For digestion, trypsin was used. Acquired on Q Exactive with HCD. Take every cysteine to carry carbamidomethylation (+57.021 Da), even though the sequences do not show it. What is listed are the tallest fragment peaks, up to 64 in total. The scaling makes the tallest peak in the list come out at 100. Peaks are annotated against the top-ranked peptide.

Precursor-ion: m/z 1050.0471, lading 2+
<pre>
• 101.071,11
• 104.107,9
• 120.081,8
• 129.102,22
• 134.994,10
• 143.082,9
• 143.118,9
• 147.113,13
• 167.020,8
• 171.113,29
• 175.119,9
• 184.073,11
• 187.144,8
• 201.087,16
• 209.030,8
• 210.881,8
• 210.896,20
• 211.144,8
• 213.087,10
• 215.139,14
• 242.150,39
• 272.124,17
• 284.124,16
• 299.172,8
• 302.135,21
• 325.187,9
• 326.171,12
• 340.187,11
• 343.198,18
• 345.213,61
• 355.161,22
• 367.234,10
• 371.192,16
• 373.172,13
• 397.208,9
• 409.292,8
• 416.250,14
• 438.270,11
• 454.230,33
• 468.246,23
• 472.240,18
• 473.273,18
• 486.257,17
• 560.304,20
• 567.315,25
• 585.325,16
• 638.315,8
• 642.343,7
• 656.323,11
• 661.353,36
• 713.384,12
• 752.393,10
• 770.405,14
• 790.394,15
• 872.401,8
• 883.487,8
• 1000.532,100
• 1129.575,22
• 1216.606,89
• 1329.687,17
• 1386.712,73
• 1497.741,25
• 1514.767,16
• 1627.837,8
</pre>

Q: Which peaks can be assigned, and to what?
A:
  147.113 y1
  345.213 y3
  416.250 y4
  473.273 y5
  560.304 y6
  661.353 y7
  790.394 y8
  1000.532 y10
  1129.575 y11
  1216.606 y12
  1329.687 y13
  1386.712 y14
  1514.767 y15
  171.113 b2
  242.150 b3
  371.192 b4
  472.240 b5
  585.325 b6
  713.384 b7
  770.405 b8
  883.487 b9
  129.102 y1-18
  1497.741 y15-17
  454.230 b5-18
  567.315 b6-18
  752.393 b8-18
  143.118 a2
  343.198 a4
  143.082 internal-AA
  187.144 internal-TL-28
  201.087 internal-AE
  211.144 internal-PL
  215.139 internal-TL
  272.124 internal-AAE
  284.124 internal-AET-18
  299.172 internal-LQG
  302.135 internal-AET
  340.187 internal-EPL
  373.172 internal-AAET
  101.071 Q immonium

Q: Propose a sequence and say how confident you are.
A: VAAETLQGISEPLETSGAPTK [near certain]